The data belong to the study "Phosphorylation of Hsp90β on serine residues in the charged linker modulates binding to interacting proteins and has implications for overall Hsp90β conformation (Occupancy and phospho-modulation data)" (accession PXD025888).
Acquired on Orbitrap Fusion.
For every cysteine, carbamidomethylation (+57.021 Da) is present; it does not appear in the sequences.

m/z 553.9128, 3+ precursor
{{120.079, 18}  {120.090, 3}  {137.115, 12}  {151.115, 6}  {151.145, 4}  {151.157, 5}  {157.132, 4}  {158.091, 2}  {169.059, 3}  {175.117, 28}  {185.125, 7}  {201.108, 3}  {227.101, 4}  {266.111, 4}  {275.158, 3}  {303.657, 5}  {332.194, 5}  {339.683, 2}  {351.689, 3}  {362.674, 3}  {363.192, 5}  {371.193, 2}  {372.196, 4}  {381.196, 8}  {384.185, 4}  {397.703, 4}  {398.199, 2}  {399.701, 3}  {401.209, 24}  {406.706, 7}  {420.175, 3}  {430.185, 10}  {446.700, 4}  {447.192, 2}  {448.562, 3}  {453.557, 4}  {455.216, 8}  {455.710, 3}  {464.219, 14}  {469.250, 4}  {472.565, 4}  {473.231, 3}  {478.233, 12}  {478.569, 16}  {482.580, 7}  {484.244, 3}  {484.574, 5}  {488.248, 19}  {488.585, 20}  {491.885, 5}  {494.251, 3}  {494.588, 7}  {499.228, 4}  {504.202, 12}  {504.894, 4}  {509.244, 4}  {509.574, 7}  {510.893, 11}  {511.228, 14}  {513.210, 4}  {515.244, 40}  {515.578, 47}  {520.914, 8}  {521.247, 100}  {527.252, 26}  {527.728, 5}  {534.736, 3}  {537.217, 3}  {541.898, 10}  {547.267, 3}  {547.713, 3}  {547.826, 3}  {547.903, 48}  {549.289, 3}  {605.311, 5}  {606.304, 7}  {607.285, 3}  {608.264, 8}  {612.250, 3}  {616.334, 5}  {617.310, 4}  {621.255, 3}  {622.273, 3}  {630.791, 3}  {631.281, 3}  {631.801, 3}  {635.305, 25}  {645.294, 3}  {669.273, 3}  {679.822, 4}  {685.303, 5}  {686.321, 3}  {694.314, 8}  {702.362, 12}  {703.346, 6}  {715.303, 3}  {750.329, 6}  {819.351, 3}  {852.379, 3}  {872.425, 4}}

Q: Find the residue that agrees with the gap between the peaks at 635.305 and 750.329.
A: Here the gap is 115.024, a match for aspartate (D) with its residue mass of 115.027.

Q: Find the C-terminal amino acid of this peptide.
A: Arginine [R].

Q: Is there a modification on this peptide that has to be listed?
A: Yes. To report: phosphorylation on S7.

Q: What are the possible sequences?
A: EGPFRRS[Phospho]DSFPER - confident

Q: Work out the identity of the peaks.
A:
Imm-F	120.079
y1-NH3+	158.091
b2-H2O+	169.059
y1+	175.117
y3++	201.108
PE internal	227.101
b3-H2O+	266.111
b6-H2O++	363.192
b6++	372.196
y3-NH3+	384.185
y3+	401.209
b7-H3PO4++	406.706
b8-H3PO4++	464.219
y11+++	491.885
b8-H2O++	504.202
y12+++	510.893
y12+++ isotope	511.228
b8++	513.210
prec-H3PO4+++	521.247
y8++	537.217
b9-H2O++	547.713
prec-H2O+++	547.903
b10-H2O++	621.255
y5+	635.305
b12-H3PO4++	694.314
y6+	750.329
y7-H3PO4+	819.351